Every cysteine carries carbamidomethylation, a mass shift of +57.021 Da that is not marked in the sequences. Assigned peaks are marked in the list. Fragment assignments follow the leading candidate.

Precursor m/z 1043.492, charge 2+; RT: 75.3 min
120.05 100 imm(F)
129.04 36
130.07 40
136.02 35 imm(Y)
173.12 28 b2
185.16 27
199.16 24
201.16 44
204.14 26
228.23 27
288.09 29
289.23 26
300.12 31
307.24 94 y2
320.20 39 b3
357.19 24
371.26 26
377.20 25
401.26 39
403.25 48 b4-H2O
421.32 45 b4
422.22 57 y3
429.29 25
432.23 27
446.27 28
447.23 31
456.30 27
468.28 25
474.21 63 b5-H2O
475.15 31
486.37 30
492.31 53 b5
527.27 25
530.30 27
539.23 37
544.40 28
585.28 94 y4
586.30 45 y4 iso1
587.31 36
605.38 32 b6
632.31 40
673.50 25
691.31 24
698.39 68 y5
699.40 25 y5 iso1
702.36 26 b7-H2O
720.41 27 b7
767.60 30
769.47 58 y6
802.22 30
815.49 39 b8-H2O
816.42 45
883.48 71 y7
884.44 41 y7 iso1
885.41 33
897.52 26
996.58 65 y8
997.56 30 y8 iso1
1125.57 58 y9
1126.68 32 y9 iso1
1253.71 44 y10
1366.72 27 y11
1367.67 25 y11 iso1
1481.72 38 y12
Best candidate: DGFTALDLQELNALYDCK
Conf.: 99%
Monoisotopic mass: 2084.9725 Da
Source protein: Metalloendopeptidase (A0A913Y601)
Position in protein: 150-167
Stretches of unproven order: D1-G2, C17-K18

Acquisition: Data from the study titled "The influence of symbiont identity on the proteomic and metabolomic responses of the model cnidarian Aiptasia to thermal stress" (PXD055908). This sample is of Exaiptasia diaphana origin. Sample details: material: host tissue fraction (symbionts removed). The enzyme used for digestion was trypsin. The instrument in this experiment was Orbitrap Fusion Lumos; ions were fragmented by HCD. Fragment m/z values are accurate only to about 0.5.